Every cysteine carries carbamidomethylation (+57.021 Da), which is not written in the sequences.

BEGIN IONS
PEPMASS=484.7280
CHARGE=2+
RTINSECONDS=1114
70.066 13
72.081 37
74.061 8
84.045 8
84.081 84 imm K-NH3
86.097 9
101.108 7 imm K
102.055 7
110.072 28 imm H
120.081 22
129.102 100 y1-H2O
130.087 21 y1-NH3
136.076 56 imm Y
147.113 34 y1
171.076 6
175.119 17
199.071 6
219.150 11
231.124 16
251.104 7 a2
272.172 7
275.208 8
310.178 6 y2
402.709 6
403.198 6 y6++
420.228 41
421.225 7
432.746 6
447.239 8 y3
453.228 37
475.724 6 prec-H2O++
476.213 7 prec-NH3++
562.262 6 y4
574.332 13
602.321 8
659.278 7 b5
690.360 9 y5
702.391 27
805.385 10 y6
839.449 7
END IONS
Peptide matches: {"YDKDHYK": "high, 99%"}
Chemical formula: C44H61N11O14
Calculated mass: 967.4399 Da
Mass error: +1.5 ppm
Share of listed intensity explained: 55%
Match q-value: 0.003
Organism: Homo sapiens
Order not fixed by the main ion series: none

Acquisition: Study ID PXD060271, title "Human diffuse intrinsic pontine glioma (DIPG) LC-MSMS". Species sampled: Homo sapiens. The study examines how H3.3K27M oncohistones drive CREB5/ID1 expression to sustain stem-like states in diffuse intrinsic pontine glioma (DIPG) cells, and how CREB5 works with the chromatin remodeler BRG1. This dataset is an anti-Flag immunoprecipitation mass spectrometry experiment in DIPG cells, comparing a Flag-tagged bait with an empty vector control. Experimental condition: material: cells; extract: anti-Flag immunoprecipitation. Digestion was done with trypsin. Fragmentation: HCD; instrument: Q Exactive HF.